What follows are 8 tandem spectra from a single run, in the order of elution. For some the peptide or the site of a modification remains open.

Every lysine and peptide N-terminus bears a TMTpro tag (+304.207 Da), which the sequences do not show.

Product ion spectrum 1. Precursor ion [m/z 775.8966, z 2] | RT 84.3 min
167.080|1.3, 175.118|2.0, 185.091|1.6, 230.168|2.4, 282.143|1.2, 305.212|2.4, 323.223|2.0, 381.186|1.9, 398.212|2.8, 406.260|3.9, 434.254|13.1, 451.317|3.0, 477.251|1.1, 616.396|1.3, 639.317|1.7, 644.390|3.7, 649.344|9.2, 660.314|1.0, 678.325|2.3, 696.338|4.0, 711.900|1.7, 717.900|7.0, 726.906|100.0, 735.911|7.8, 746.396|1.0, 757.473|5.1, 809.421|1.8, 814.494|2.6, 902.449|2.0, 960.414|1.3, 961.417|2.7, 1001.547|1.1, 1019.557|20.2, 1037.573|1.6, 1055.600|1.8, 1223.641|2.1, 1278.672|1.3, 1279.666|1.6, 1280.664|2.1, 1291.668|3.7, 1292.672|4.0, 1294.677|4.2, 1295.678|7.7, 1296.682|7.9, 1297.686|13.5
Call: EPLLGPGSPGS[+79.9663]R - fairly high; EPLLGPGS[+79.9663]PGSR - very low
The fragments leave the site open.
Cleavages seen: 6 of 11; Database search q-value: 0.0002; Order not fixed by the main ion series: P2-L3, P6-S8, P9-S11
Explained peaks (best match):
167.080  internal SP-H2O
175.118  y(1)
185.091  internal SP
305.212  whole tag
398.212  y(4)-H3PO4
406.260  a(1)
434.254  b(1)
616.396  a(3)
639.317  y(7)-H3PO4
644.390  b(3)
696.338  y(8)-H3PO4
726.906  precursor-H3PO4²⁺
757.473  b(4)
809.421  y(9)-H3PO4
814.494  b(5)
1019.557  y(11)-H3PO4
1055.600  b(8)

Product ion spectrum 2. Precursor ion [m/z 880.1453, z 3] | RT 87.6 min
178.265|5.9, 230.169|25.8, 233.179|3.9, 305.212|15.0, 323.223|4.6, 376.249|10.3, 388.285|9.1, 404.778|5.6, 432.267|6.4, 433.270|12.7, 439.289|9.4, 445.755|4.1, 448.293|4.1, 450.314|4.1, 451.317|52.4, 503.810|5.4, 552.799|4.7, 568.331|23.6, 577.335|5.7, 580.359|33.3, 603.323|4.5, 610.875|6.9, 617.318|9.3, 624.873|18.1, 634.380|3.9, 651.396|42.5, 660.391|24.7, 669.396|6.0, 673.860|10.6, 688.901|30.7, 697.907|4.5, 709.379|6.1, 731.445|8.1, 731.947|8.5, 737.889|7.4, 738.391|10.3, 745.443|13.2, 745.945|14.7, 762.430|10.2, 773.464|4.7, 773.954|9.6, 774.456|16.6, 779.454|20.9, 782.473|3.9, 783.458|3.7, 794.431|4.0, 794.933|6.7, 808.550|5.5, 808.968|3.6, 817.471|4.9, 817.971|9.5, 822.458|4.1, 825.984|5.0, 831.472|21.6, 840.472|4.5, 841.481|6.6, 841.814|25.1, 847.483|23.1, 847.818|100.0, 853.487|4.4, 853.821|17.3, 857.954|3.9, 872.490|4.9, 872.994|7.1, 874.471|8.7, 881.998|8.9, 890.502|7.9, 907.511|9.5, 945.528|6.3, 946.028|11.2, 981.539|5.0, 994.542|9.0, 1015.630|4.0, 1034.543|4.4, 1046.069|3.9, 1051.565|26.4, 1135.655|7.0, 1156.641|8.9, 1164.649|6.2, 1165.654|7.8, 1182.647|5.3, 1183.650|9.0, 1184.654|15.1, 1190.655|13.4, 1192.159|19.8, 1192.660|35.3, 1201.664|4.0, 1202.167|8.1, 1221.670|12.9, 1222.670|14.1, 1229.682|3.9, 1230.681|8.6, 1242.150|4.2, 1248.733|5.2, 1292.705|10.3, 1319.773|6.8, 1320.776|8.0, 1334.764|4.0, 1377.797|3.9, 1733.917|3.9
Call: AKS[+79.9663]EELAGLGSQQAEK - fairly high
Cleavages seen: 14 of 15; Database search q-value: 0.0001; Order not fixed by the main ion series: S3-E4
Explained peaks:
305.212  whole tag
376.249  b(1)
404.778  b(2)²⁺
439.289  b(3)-H3PO4²⁺
451.317  y(1)
503.810  b(4)-H3PO4²⁺
552.799  b(4)²⁺
568.331  b(5)-H3PO4²⁺
580.359  y(2)
617.318  b(5)²⁺
624.873  b(6)-H3PO4²⁺
651.396  y(3)
660.391  b(7)-H3PO4²⁺
673.860  b(6)²⁺
688.901  b(8)-H3PO4²⁺
709.379  b(7)²⁺
737.889  b(8)²⁺
738.391  b(8)²⁺ iso1
745.443  b(9)-H3PO4²⁺
745.945  b(9)-H3PO4²⁺ iso1
762.430  y(4)-NH3
773.954  b(10)-H3PO4²⁺
774.456  b(10)-H3PO4²⁺ iso1
779.454  y(4)
794.431  b(9)²⁺
794.933  b(9)²⁺ iso1
808.550  b(2)
817.471  b(11)-H3PO4²⁺
817.971  b(11)-H3PO4²⁺ iso1
847.483  precursor-H3PO4³⁺
874.471  precursor-NH3³⁺
907.511  y(5)
945.528  b(13)-H3PO4²⁺
946.028  b(13)-H3PO4²⁺ iso1
994.542  y(6)
1034.543  y(7)-NH3
1051.565  y(7)
1135.655  b(5)-H3PO4
1164.649  y(8)
1165.654  y(8) iso1
1221.670  y(9)
1222.670  y(9) iso1
1248.733  b(6)-H3PO4
1292.705  y(10)
1319.773  b(7)-H3PO4
1320.776  b(7)-H3PO4 iso1

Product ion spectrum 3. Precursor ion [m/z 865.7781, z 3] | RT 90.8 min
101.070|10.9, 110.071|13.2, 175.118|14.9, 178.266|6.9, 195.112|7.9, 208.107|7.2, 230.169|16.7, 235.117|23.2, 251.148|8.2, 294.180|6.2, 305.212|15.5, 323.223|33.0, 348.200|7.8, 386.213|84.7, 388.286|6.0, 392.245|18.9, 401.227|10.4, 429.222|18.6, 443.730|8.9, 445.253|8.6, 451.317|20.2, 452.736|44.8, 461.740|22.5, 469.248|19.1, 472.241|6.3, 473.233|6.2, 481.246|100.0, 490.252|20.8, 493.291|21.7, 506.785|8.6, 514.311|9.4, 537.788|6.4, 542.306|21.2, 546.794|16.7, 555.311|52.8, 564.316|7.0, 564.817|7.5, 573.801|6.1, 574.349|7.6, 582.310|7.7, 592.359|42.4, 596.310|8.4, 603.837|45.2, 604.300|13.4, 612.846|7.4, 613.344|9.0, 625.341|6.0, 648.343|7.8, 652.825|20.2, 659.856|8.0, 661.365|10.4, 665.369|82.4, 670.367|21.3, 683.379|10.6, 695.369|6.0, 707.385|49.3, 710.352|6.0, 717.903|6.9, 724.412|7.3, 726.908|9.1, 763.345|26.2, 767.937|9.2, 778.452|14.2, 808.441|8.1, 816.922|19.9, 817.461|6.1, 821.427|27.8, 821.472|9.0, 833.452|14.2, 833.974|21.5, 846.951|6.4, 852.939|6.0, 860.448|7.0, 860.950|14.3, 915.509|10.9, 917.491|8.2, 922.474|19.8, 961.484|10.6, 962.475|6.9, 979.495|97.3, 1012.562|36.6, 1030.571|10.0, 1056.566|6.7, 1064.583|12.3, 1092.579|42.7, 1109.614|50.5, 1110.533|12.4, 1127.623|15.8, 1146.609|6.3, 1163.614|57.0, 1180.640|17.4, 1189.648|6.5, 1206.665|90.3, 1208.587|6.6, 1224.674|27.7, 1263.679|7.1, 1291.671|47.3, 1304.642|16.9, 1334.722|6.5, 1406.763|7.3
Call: STVDNTGLAQPPPHIPVT[+79.9663]PNR - high
Cleavages seen: 16 of 20; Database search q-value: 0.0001; Order not fixed by the main ion series: P13-H14, P16-T18, P19-N20
Explained peaks:
101.070  imm(Q)
110.071  imm(H)
175.118  y(1)
195.112  internal PP
235.117  internal PH
251.148  internal HI
305.212  whole tag
348.200  internal PHI
386.213  y(3)
392.245  b(1)
429.222  internal PPPH
445.253  internal PPHI
469.248  y(4)-H3PO4
493.291  b(2)
506.785  y(9)-H3PO4²⁺
542.306  internal PPPHI
555.311  y(10)-H3PO4²⁺
574.349  b(3)-H2O
592.359  b(3)
603.837  y(11)-H3PO4²⁺
604.300  y(10)²⁺
652.825  y(11)²⁺
665.369  y(6)-H3PO4
707.385  b(4)
763.345  y(6)
778.452  y(7)-H3PO4
821.427  b(5)
860.448  b(14)²⁺
860.950  b(14)²⁺ iso1
915.509  y(8)-H3PO4
922.474  b(6)
961.484  b(7)-H2O
962.475  b(7)-NH3
979.495  b(7)
1012.562  y(9)-H3PO4
1056.566  b(18)-H3PO4²⁺
1064.583  a(8)
1092.579  b(8)
1109.614  y(10)-H3PO4
1110.533  y(9)
1163.614  b(9)
1206.665  y(11)-H3PO4
1263.679  a(10)
1291.671  b(10)
1304.642  y(11)
1334.722  y(12)-H3PO4

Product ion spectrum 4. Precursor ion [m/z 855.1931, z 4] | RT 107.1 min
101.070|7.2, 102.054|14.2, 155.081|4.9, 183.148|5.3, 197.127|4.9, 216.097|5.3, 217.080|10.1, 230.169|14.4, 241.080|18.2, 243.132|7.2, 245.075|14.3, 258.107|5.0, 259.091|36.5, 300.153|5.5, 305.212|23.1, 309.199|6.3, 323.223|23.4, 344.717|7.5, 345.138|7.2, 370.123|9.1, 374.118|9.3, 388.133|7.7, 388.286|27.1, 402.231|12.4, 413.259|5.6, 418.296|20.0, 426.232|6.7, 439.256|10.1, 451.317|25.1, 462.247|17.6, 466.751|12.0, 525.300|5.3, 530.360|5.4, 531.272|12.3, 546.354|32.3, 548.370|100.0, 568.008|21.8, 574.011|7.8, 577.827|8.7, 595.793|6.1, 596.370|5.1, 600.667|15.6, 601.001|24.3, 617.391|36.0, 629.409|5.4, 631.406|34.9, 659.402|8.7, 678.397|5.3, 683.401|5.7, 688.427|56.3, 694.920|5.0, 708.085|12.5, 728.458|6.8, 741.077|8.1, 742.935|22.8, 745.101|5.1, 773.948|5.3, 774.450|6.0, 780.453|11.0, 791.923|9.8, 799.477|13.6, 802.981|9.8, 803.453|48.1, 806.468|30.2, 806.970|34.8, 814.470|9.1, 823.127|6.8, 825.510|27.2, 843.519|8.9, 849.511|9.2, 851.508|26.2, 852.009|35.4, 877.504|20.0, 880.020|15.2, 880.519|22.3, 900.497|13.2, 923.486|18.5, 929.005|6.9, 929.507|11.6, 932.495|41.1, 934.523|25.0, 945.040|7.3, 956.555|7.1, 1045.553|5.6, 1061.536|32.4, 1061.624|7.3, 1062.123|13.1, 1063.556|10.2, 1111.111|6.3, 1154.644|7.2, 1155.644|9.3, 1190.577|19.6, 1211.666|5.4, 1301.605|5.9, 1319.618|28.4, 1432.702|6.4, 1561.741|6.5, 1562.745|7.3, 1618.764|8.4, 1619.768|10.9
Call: LQAADEEEELEGPPSYKPPT[+79.9663]PK - high
Cleavages seen: 16 of 21; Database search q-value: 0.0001; Order not fixed by the main ion series: P13-Y16, P18-T20
Explained peaks:
101.070  imm(Q)
102.054  imm(E)
155.081  internal GP
217.080  internal DE-CO
241.080  internal EE-H2O
243.132  internal EL
245.075  internal DE
258.107  internal AAD
259.091  internal EE
300.153  internal LEG
305.212  whole tag
370.123  internal EEE-H2O
374.118  internal DEE
388.133  internal EEE
413.259  y(5)-H3PO4²⁺
418.296  b(1)
451.317  y(1)
462.247  y(5)²⁺
530.360  y(2)-H2O
546.354  b(2)
548.370  y(2)
596.370  internal YK
600.667  y(10)³⁺
601.001  y(10)³⁺ iso1
617.391  b(3)
629.409  y(6)-H3PO4²⁺
631.406  y(3)-H3PO4
678.397  y(6)²⁺
683.401  internal SYK
688.427  b(4)
728.458  y(4)-H3PO4
780.453  internal PSYK
802.981  y(9)-H3PO4²⁺
803.453  b(5)
825.510  y(5)-H3PO4
851.508  y(10)-H3PO4²⁺
852.009  y(10)-H3PO4²⁺ iso1
877.504  internal PPSYK
880.020  y(11)-H3PO4²⁺
880.519  y(11)-H3PO4²⁺ iso1
900.497  y(10)²⁺
923.486  y(5)
929.005  y(11)²⁺
929.507  y(11)²⁺ iso1
932.495  b(6)
1061.536  b(7)
1190.577  b(8)
1301.605  b(9)-H2O
1319.618  b(9)
1432.702  b(10)
1561.741  b(11)
1562.745  b(11) iso1
1618.764  b(12)
1619.768  b(12) iso1

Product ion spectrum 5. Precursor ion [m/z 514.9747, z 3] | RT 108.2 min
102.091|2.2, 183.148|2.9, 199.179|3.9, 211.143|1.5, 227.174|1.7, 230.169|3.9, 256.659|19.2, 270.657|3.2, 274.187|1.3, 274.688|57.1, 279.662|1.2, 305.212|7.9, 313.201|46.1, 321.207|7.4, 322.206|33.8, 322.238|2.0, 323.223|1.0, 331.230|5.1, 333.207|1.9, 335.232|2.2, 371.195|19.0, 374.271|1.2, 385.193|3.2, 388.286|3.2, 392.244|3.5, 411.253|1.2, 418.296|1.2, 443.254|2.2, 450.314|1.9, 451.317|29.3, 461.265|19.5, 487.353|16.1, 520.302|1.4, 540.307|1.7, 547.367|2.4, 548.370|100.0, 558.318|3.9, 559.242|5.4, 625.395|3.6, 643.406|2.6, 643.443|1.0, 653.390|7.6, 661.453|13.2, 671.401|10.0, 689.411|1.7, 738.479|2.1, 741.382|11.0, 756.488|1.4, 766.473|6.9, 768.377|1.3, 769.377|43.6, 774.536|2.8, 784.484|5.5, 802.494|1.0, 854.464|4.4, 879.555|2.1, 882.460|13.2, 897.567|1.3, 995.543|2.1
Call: SS[+79.9663]PIILPK - high
Cleavages seen: 6 of 7; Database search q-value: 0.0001; Order not fixed by the main ion series: P3-I4
Explained peaks:
183.148  internal PI-CO
199.179  internal II-CO
211.143  internal PI
227.174  internal II
274.688  y(2)²⁺
305.212  whole tag
331.230  y(3)²⁺
392.244  b(1)
451.317  y(1)
461.265  b(2)-H3PO4
548.370  y(2)
558.318  b(3)-H3PO4
559.242  b(2)
643.443  y(3)-H2O
661.453  y(3)
671.401  b(4)-H3PO4
741.382  a(4)
769.377  b(4)
774.536  y(4)
784.484  b(5)-H3PO4
854.464  a(5)
882.460  b(5)
897.567  b(6)-H3PO4
995.543  b(6)

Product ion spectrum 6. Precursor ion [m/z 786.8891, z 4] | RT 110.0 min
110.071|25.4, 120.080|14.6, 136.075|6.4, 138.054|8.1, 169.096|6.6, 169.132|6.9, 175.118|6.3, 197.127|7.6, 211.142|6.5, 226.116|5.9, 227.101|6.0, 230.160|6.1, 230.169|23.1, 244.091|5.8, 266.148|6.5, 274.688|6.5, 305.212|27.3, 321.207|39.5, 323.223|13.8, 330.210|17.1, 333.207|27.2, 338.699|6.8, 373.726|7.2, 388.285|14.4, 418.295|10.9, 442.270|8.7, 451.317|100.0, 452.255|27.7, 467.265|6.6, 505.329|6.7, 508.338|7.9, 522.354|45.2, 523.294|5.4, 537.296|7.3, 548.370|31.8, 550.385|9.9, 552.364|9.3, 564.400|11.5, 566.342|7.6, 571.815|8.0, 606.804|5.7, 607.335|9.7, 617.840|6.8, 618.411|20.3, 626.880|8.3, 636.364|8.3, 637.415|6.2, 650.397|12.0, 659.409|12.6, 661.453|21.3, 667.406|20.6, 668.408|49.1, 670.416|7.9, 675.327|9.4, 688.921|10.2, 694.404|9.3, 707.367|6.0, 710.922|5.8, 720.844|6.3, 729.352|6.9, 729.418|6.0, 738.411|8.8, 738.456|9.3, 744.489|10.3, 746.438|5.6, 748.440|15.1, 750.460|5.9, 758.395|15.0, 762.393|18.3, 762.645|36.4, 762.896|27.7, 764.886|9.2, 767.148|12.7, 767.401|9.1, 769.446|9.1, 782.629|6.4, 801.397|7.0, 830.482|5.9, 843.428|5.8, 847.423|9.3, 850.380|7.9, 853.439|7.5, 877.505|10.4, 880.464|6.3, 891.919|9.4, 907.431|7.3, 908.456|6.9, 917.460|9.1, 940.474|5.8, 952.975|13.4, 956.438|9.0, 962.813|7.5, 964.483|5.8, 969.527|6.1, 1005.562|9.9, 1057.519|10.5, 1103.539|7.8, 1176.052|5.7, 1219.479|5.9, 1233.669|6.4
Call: YS[+79.9663]VLQQHAEADGVEALDSTSHAK - high
Cleavages seen: 11 of 22; Order not fixed by the main ion series: Y1-L4, A10-V13, A15-T19
Explained peaks:
110.071  imm(H)
136.075  imm(Y)
244.091  internal ADG
305.212  whole tag
330.210  y(3)²⁺
373.726  y(4)²⁺
451.317  y(1)
505.329  y(2)-NH3
522.354  y(2)
537.296  b(2)-H3PO4
571.815  b(7)-H3PO4²⁺
607.335  b(8)-H3PO4²⁺
636.364  b(3)-H3PO4
659.409  y(3)
707.367  b(10)-H3PO4²⁺
720.844  b(9)²⁺
729.418  y(4)-NH3
746.438  y(4)
762.393  precursor-H3PO4⁴⁺
762.645  precursor-H3PO4⁴⁺ iso1
762.896  precursor-H3PO4⁴⁺ iso2
764.886  b(11)-H3PO4²⁺
782.629  precursor-NH3⁴⁺
847.423  b(4)
877.505  b(5)-H3PO4
891.919  b(13)²⁺
908.456  y(15)-H2O²⁺
917.460  y(15)²⁺
952.975  y(16)²⁺
956.438  b(14)²⁺
1005.562  b(6)-H3PO4
1103.539  b(6)
1233.669  y(9)

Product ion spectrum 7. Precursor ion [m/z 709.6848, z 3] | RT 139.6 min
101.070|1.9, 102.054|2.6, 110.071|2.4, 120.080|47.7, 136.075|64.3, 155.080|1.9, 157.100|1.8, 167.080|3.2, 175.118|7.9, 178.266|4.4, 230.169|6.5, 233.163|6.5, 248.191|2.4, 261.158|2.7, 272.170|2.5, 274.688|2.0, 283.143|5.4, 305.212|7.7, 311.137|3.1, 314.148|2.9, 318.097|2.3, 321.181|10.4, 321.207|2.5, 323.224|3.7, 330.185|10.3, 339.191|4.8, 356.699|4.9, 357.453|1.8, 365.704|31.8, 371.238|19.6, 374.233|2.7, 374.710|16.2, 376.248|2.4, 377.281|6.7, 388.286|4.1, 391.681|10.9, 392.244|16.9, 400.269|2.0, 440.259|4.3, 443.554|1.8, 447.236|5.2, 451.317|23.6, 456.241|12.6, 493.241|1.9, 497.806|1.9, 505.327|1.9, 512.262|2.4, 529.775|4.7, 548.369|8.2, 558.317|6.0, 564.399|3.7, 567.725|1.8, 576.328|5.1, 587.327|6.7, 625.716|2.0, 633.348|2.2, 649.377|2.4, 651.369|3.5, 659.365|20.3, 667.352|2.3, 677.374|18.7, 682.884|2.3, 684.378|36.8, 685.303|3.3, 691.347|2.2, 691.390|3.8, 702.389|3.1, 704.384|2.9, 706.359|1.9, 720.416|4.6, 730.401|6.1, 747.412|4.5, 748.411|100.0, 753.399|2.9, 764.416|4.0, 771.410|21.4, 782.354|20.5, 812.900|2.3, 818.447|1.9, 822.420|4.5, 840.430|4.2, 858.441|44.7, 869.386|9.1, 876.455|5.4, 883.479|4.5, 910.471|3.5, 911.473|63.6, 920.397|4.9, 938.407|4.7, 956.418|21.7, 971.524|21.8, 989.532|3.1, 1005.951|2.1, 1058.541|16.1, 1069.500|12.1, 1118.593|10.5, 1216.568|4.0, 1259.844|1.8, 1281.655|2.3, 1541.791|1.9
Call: SPSTAYFLSSPFS[+79.9663]PVR - high
Cleavages seen: 12 of 15; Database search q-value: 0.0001; Order not fixed by the main ion series: P2-S3, F12-S13, P14-V15
Explained peaks:
120.080  imm(F)
136.075  imm(Y)
175.118  y(1)
233.163  internal FL-CO
261.158  internal FL
283.143  internal YF-CO
305.212  whole tag
311.137  internal YF
371.238  y(3)
391.681  y(6)²⁺
392.244  b(1)
440.259  y(4)-H3PO4
558.317  b(3)-H2O
576.328  b(3)
587.327  y(5)-H3PO4
649.377  a(4)
659.365  b(4)-H2O
677.374  b(4)
684.378  y(6)-H3PO4
685.303  y(5)
720.416  a(5)
730.401  b(5)-H2O
748.411  b(5)
771.410  y(7)-H3PO4
782.354  y(6)
858.441  y(8)-H3PO4
869.386  y(7)
883.479  a(6)
911.473  b(6)
938.407  y(8)-H2O
956.418  y(8)
971.524  y(9)-H3PO4
1058.541  b(7)
1069.500  y(9)
1118.593  y(10)-H3PO4
1216.568  y(10)
1281.655  y(11)-H3PO4

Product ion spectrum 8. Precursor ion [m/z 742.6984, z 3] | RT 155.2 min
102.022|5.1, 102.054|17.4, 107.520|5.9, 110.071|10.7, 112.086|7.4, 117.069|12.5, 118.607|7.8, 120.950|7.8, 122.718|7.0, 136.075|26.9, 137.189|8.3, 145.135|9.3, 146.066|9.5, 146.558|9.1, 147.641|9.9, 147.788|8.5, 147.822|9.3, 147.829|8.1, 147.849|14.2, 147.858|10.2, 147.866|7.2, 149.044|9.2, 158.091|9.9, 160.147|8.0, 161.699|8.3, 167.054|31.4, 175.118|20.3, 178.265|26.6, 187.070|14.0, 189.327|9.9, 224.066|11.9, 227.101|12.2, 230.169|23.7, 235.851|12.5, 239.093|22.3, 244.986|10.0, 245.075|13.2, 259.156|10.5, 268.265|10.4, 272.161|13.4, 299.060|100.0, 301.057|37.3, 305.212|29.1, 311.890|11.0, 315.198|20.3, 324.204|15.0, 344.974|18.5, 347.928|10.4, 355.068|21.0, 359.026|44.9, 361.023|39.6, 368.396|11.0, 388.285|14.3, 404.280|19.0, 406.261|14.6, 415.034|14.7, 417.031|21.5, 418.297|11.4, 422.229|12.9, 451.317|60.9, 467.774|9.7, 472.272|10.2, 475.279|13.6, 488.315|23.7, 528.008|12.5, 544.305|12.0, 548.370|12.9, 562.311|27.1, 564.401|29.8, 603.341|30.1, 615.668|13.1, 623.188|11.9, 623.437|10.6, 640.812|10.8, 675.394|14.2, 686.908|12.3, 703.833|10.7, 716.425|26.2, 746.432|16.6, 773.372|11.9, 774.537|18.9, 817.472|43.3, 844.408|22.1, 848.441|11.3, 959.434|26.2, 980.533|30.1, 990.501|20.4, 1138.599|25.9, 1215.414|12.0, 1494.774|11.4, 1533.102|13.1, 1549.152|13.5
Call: TS[+79.9663]SIADEGTYTLDSILR - medium; TSS[+79.9663]IADEGTYTLDSILR - very low
The fragments leave the site open.
Explained peaks (best match):
102.054  imm(E)
112.086  imm(R-NH3)
136.075  imm(Y)
158.091  y(1)-NH3
175.118  y(1)
272.161  internal SIA
305.212  whole tag
406.261  b(1)
475.279  b(2)-H3PO4
488.315  y(4)
562.311  b(3)-H3PO4
603.341  y(5)
675.394  b(4)-H3PO4
716.425  y(6)
746.432  b(5)-H3PO4
773.372  b(4)
817.472  y(7)
844.408  b(5)
959.434  b(6)
980.533  y(8)
990.501  b(7)-H3PO4
1138.599  y(10)

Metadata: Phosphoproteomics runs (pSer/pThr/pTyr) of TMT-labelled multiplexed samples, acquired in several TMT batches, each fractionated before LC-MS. Recorded for this sample: fraction: 7. Proteins were proteolysed with trypsin. Frag. method: HCD.